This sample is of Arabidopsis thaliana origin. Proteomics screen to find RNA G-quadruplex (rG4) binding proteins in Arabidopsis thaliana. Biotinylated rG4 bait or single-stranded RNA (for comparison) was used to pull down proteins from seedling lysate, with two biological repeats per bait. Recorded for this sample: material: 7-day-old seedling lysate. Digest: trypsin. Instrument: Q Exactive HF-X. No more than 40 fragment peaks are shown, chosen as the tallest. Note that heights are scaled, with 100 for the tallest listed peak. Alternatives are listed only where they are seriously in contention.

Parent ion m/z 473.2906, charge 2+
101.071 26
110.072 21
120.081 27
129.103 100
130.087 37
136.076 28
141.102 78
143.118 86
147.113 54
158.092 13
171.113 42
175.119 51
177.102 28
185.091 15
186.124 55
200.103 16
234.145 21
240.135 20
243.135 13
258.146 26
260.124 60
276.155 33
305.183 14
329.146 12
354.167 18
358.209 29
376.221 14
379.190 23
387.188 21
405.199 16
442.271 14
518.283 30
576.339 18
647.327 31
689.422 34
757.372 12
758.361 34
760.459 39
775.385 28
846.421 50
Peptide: (cam)-KAISIAASK - medium; else K(cam)AISIAASK - very low
Same sequence; the site is what is uncertain.
Protein: Large ribosomal subunit protein uL16c (rpl16, P56793)
Location: 116-124
Taxon: Arabidopsis thaliana
Observed mass: 944.567 Da
Explained peaks for the leading candidate: y1-H2O 129.103, y1-NH3 130.087, y1 147.113, b1 186.124, y2 234.145, b2-NH3 240.135, y3 305.183, y4-H2O 358.209, y4 376.221, y6 576.339, y7 689.422, y8 760.459